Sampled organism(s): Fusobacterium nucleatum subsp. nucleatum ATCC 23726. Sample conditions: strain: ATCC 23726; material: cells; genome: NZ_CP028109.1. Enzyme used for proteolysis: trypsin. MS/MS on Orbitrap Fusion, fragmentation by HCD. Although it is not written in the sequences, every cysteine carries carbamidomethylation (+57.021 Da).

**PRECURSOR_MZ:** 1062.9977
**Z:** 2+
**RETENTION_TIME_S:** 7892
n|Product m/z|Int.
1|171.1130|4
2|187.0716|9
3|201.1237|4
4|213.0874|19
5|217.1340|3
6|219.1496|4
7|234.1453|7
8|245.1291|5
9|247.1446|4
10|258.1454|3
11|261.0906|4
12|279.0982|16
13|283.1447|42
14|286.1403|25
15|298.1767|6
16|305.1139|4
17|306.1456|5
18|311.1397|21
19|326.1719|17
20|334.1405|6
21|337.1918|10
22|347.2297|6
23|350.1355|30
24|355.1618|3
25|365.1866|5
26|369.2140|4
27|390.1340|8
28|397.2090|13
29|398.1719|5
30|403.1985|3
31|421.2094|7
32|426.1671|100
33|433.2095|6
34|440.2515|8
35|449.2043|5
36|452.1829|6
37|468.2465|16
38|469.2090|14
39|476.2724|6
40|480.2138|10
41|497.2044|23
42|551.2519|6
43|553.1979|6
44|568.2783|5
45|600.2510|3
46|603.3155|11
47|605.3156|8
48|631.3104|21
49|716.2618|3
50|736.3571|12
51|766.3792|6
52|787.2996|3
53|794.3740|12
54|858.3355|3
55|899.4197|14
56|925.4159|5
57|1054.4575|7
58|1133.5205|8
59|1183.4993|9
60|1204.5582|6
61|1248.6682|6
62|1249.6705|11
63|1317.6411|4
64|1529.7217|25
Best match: FYDAVPDIAAYYMEEISK
Posterior probability: 99%
Mods: none; Formula: C99H141N19O31S; Intensity explained: 73%; Backbone bonds with an ion: 13 of 17; Protein's organism: Fusobacterium nucleatum; Precursor neutral mass: 2123.981 Da; Stretches of unproven order: F1-Y2, P6-D7, A10-Y11, S17-K18
Fragment assignments: 171.1130 (internal AV) | 187.0716 (internal DA) | 201.1237 (internal IS) | 213.0874 (internal PD) | 234.1453 (y2) | 261.0906 (internal ME) | 279.0982 (internal YD) | 283.1447 (a2) | 286.1403 (internal DAV) | 306.1456 (internal AAY) | 311.1397 (b2) | 326.1719 (internal PDI) | 347.2297 (y3) | 350.1355 (internal YDA) | 390.1340 (internal MEE) | 397.2090 (internal PDIA) | 398.1719 (a3) | 426.1671 (b3) | 449.2043 (internal YDAV) | 468.2465 (internal PDIAA) | 469.2090 (a4) | 476.2724 (y4) | 497.2044 (b4) | 553.1979 (internal YMEE) | 605.3156 (y5) | 631.3104 (internal PDIAAY) | 736.3571 (y6) | 899.4197 (y7) | 1133.5205 (y9) | 1204.5582 (y10) | 1317.6411 (y11) | 1529.7217 (y13)